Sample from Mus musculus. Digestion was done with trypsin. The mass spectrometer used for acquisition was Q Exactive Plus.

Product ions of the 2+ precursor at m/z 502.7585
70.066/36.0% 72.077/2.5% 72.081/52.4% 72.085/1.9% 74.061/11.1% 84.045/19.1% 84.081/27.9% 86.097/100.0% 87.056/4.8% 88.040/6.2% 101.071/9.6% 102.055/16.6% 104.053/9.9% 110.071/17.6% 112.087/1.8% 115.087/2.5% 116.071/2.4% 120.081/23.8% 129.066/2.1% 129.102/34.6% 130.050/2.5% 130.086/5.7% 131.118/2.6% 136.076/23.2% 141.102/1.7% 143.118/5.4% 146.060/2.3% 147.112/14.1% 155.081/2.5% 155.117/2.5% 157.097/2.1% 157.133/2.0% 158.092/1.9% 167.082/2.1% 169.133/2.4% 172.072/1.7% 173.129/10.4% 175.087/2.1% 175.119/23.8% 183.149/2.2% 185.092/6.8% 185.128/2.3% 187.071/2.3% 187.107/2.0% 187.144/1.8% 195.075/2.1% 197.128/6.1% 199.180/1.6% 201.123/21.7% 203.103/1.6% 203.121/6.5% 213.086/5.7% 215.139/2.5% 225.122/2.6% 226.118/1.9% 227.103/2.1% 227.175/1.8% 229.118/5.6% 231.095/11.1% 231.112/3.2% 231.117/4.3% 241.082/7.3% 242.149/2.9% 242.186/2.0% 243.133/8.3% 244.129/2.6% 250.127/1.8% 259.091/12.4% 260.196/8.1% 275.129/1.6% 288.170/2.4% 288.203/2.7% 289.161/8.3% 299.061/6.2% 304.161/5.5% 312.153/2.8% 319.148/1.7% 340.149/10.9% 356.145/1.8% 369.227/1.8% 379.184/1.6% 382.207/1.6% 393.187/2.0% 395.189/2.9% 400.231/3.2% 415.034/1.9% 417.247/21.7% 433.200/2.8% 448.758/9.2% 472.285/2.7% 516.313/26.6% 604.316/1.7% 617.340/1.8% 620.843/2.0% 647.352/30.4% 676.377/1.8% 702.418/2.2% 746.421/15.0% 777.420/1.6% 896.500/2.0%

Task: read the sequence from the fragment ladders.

Given a precursor m/z of 502.7585 and a charge of 2+, the neutral mass equals 1003.502 Da.

y-ion ladder, read starting at the C-terminus, from H2O plus a proton (19.018):
y1 175.119: +156.101 = R
y2 304.161: +129.042 = E
y3 417.247: +113.086 = L/I
y4 516.313: +99.066 = V
y5 647.352: +131.039 = M
y6 746.421: +99.069 = V
Remainder from the last y ion to MH+: 258.09 = a gap consistent with E + E

Sequence with mass gaps: [258.09]VMVLER. Mass does not tell L from I, so L stands for either.

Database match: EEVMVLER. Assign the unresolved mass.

- EE: calculated 258.085, observed 258.09
Calculated mass 1003.501 Da; observed 1003.502 Da.

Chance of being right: 0.99
Annotated peaks:
immonium V	72.081
immonium E-H2O	84.045
immonium L/I	86.097
a1	102.055
immonium M	104.053
immonium R-NH3	112.087
y1-NH3	158.092
y1	175.119
int(EV-CO)	201.123
int(VM-CO)	203.121
int(LE-CO)	215.139
int(LE-H2O)	225.122
int(EV)	229.118
a2	231.095
int(VM)	231.117
b2-H2O	241.082
int(LE)	243.133
b2	259.091
y2	304.161
b3-H2O	340.149
y3	417.247
y4	516.313
y5	647.352
y6	746.421